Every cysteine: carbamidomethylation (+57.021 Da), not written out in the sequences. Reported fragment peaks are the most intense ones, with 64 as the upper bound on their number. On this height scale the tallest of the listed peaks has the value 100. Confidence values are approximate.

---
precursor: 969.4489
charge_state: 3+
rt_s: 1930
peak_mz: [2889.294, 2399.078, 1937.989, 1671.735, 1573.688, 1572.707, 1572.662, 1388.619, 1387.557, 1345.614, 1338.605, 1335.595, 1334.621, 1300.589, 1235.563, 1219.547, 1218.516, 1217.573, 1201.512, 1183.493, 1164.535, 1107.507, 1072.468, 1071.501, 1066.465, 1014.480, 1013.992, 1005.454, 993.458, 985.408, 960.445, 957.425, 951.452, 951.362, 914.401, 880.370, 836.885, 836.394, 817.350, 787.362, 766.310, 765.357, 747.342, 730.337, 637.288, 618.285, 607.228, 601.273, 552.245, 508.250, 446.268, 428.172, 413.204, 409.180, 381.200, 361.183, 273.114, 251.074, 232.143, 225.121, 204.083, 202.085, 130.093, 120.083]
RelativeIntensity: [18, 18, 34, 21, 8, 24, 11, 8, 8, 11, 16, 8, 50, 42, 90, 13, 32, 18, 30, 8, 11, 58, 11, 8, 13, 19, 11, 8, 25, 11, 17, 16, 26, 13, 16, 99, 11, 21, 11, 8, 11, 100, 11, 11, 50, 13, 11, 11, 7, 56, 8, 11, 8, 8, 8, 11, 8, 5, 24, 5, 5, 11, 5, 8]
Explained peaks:
232.14  y_2
361.18  y_3
637.29  y_5
765.36  y_7
880.37  y_8
993.46  y_9
1107.51  y_10
1235.56  y_11
618.29  y_11(2+)
1334.62  y_12
409.18  b_4
508.25  b_5
914.40  b_9
1072.47  b_11
1201.51  b_12
1300.59  b_13
1572.71  b_16
1671.74  b_17
2399.08  b_24
747.34  y_7-18
1217.57  y_11-18
1218.52  y_11-17
1388.62  y_13-17
1183.49  b_12-18
120.08  immonium F
Possible sequences: {"GFGFVTM(ox)SAASEVSNAVQNLDGAEFEGR": 0.99}
Molecular formula: C124H188N34O45S | Monoisotopic mass: 2905.3189 Da | Error: +2.1 ppm | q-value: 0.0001 | Order not shown by the fragments: G1-F4, T6-A9, A10-S11, S14-A16, G22-A23, G27-R28

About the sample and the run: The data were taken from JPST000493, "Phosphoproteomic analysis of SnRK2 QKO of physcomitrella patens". Sample details: organism: Physcomitrella patens. The digesting enzyme was trypsin. MS used: TripleTOF 5600.